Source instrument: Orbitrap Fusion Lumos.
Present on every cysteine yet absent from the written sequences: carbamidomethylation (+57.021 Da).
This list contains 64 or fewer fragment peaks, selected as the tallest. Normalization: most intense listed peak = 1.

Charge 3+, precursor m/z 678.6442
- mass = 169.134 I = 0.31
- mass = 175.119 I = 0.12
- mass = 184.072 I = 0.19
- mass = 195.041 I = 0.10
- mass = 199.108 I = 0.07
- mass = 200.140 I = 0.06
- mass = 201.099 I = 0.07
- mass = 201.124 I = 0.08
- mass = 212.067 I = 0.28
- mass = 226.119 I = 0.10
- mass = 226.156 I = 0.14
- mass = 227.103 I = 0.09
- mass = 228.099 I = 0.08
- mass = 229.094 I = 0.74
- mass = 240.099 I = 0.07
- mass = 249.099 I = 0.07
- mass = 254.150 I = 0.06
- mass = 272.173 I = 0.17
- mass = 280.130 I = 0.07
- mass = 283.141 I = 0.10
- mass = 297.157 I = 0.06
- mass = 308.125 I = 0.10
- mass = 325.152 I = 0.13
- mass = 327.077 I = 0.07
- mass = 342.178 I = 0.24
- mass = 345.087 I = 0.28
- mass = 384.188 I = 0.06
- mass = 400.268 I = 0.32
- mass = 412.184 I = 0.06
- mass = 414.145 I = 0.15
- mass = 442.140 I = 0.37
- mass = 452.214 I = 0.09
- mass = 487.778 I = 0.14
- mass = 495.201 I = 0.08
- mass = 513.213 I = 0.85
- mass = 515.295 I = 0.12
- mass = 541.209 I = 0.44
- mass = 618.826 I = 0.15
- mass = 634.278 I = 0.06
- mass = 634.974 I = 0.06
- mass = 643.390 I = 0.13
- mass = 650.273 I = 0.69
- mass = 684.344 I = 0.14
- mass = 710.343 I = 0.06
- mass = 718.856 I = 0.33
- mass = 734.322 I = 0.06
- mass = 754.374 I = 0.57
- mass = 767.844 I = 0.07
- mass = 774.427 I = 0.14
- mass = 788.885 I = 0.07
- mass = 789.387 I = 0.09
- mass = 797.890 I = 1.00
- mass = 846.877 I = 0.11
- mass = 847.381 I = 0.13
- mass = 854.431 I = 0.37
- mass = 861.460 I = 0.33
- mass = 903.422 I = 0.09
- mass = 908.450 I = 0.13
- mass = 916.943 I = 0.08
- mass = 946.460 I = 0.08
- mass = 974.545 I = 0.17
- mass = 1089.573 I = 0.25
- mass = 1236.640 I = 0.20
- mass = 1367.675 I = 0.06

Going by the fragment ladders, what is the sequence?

For precursor m/z 678.6442 and charge 3+: neutral mass 2032.911 Da.

For the y series, read from the C-terminus and start from water plus a proton (19.018):
y1 175.119: +156.101 = R
y2 272.173: +97.054 = P
y3 400.268: +128.095 = K
y4 515.295: +115.027 = D
y5 643.390: +128.095 = K
y6 774.427: +131.037 = M
y7 861.460: +87.033 = S
y8 974.545: +113.085 = L/I
y9 1089.573: +115.028 = D
y10 1236.640: +147.067 = F
y11 1367.675: +131.035 = M
Difference between MH+ and the last y ion: 666.24 = an unassigned stretch

b-ion ladder, read starting at the N-terminus, from a single proton (1.007):
b2 229.094: +228.087 = tentatively M + P, or N + N, order unknown
b3 342.178: +113.084 = L/I

Joining the ladders at b 342.178 and y 1367.675: 325.07 = an unassigned stretch

From these steps alone: [228.087]L[325.07]MFDLSMKDKPR. Mass does not tell L from I, so L stands for either.

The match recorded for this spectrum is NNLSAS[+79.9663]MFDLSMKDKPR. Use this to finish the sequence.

- NN: calculated 228.086, observed 228.087
- SAS[+79.9663]: calculated 325.068, observed 325.07
Whole peptide: calculated 2032.911 Da, measured 2032.911.

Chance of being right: 99%
What each peak is: 797.890 -> y14-H3PO4 2+ | 229.094 -> b2 | 754.374 -> y13-H3PO4 2+ | 854.431 -> y15-H3PO4 2+ | 861.460 -> y7 | 718.856 -> y12-H3PO4 2+ | 400.268 -> y3 | 212.067 -> b2-NH3 | 1089.573 -> y9 | 342.178 -> b3 | 1236.640 -> y10 | 272.173 -> y2 | 974.545 -> y8 | 618.826 -> y10 2+ | 774.427 -> y6 | 684.344 -> y11 2+ | 487.778 -> y8 2+ | 226.156 -> internal KP | 847.381 -> b8-H3PO4 | 325.152 -> b3-NH3 | 643.390 -> y5 | 515.295 -> y4 | 175.119 -> y1 | 846.877 -> y14 2+ | 903.422 -> y15 2+ | 201.124 -> internal LS | 201.099 -> a2 | 767.844 -> y12 2+ | 1367.675 -> y11 | 412.184 -> b4-NH3